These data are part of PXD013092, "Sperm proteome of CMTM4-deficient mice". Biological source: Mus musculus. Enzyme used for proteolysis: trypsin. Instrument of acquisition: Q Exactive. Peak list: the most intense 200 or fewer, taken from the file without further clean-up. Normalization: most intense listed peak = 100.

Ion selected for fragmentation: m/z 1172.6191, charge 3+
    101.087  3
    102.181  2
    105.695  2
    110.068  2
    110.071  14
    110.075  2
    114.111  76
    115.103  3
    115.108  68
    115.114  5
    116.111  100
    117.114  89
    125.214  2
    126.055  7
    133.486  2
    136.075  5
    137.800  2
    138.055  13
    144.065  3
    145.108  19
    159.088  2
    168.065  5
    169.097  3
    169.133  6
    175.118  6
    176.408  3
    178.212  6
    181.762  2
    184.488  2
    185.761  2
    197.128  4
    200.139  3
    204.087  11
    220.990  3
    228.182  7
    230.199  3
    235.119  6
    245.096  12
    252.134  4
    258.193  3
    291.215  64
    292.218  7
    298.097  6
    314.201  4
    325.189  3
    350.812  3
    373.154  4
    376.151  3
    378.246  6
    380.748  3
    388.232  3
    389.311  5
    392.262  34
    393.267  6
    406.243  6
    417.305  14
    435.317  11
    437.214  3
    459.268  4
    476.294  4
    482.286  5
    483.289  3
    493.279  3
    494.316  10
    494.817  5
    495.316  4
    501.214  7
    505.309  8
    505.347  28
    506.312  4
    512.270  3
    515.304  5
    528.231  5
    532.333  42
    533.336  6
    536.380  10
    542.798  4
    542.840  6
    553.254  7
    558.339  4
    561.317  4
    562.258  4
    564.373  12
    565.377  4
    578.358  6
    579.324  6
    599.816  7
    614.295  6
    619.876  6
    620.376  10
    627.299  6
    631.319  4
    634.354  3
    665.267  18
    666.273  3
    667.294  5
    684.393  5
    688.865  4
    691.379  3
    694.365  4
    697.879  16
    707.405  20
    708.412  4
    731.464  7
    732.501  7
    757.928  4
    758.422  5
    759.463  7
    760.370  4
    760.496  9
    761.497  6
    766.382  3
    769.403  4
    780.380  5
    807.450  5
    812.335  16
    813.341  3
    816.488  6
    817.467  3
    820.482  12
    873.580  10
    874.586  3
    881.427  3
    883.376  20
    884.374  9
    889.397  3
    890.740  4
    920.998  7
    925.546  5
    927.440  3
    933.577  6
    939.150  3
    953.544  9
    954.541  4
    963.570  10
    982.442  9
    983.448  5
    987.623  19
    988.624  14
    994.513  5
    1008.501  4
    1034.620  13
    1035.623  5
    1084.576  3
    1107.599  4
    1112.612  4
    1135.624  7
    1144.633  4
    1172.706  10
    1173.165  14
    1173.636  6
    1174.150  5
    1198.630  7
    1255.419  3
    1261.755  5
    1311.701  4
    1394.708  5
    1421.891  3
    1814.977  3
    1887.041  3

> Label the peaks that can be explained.
291.215 [y1 +K[iTRAQ4plex]] | 406.243 [y2 +D] | 505.309 [y3 +V] | 691.379 [y5 +AD] | 963.570 [y6 +K[iTRAQ4plex]] | 482.286 [y6++] | 1135.624 [y8 +GD] | 417.305 [b1 +[iTRAQ4plex]-K[iTRAQ4plex]] | 564.373 [b2 +F] | 760.496 [b4 +PV] | 380.748 [b4++] | 873.580 [b5 +L] | 987.623 [b6 +N] | 494.316 [b6++] | 542.840 [b7++ +P] | 578.358 [b8++ +A] | 757.928 [b11++ +TEE] | 807.450 [b12++ +V] | 1887.041 [b14 +IC[Carbamidomethyl]] | 388.232 [y2-H2O] | 619.876 [b9-H2O++] | 620.376 [b9-NH3++] | 684.393 [b10-H2O++] | 389.311 [a1] | 536.380 [a2] | 732.501 [a4] | 325.189 [LNP internal] | 459.268 [DK[iTRAQ4plex]A internal] | 528.231 [PATEE internal] | 558.339 [K[iTRAQ4plex]ADV internal] | 627.299 [PATEEV internal] | 110.071 [imm(H)] | 145.108 [intact tag] | 114.111 [reporter] | 115.103 [reporter] | 115.108 [reporter] | 115.114 [reporter] | 116.111 [reporter] | 117.114 [reporter] | 292.218 [y1 isotope] | 494.817 [b6++ isotope] | 495.316 [b6++ 2nd isotope] | 506.312 [y3 isotope] | 565.377 [b2 isotope] | 761.497 [b4 isotope] | 874.586 [b5 isotope] | 988.624 [b6 isotope]

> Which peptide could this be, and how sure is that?
[iTRAQ4plex]-K[iTRAQ4plex]FPVLNPATEEVIC[Carbamidomethyl]HVEEGDK[iTRAQ4plex]ADVDK[iTRAQ4plex]
Estimated probability: 0.99
Other candidates: -

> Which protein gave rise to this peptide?
Aldehyde dehydrogenase 1A1 (Aldh1a1, P24549), residues 37 to 62 (shared; other genes: 1).